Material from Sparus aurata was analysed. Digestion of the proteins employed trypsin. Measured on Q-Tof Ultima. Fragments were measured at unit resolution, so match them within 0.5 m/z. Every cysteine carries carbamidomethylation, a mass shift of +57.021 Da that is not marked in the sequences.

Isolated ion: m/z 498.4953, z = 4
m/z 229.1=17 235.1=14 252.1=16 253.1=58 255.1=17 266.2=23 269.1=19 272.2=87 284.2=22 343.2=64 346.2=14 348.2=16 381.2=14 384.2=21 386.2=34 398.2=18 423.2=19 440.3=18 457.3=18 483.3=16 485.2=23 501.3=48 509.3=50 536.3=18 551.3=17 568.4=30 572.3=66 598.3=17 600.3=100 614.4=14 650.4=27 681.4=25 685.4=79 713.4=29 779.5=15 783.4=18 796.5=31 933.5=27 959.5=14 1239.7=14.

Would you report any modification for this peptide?
None.

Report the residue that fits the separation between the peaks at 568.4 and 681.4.
Taking the difference yields 113.0, in agreement with leucine or isoleucine (L/I), residue mass 113.1.

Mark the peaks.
{"284.2": "y2 +HK", "398.2": "y3 +N", "568.4": "y5 +GL", "681.4": "y6 +I", "796.5": "y7 +D", "933.5": "y8 +H", "343.2": "b3 +ADR", "440.3": "b4 +P", "600.3": "b5 +C", "713.4": "b6 +I", "598.3": "b10(2+)", "266.2": "y2-18", "381.2": "y3-17", "551.3": "y5-17", "779.5": "y7-17", "423.2": "b4-17", "572.3": "a5", "685.4": "a6"}

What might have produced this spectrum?
ADRPCILTMHDIGLNHK
Reliability: 0.99

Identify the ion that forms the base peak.
m/z: 600.3 | Ion: b5 | Description: the first 5 residues (ADRPC), charge 1+